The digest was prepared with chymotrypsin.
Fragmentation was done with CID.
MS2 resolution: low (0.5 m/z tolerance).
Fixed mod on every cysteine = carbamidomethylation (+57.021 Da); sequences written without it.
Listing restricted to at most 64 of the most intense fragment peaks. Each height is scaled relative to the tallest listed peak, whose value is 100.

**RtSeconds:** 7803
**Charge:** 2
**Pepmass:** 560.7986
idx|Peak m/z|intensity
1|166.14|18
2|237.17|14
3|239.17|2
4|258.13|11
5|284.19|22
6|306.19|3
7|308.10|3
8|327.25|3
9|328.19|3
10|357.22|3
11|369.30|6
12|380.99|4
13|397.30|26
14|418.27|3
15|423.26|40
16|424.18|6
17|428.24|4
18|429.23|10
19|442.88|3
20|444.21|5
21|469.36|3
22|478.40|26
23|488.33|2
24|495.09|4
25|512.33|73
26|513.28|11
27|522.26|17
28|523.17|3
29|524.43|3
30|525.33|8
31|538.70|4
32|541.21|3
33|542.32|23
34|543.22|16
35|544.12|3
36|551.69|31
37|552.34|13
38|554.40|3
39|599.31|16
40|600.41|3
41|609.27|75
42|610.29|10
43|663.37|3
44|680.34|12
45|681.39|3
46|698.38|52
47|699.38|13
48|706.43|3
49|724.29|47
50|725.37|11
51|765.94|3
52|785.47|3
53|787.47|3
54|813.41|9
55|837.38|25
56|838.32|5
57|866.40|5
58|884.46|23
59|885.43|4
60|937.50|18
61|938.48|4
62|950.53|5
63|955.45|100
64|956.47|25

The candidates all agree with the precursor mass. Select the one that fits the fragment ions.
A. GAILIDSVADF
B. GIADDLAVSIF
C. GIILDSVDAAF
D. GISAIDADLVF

Answer: C

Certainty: 99%
What each peak is: 955.45: b10, 609.27: y6, 512.33: b5, 698.38: b7, 724.29: y7, 423.26: y4, 551.69: precursor-18^2, 397.30: b4, 956.47: b10 M+1, 837.38: y8, 884.46: b9, 284.19: b3, 937.50: b10-18, 166.14: y1, 522.26: y5, 599.31: b6, 237.17: y2, 699.38: b7 M+1, 680.34: b7-18, 513.28: b5 M+1, 725.37: y7 M+1, 610.29: y6 M+1, 813.41: b8, 369.30: a4, 424.18: y4 M+1, 950.53: y9, 838.32: y8 M+1, 866.40: b9-18, 885.43: b9 M+1, 938.48: b10-18 M+1, 681.39: b7-18 M+1, 600.41: b6 M+1, 308.10: y3, 785.47: a8, 523.17: y5 M+1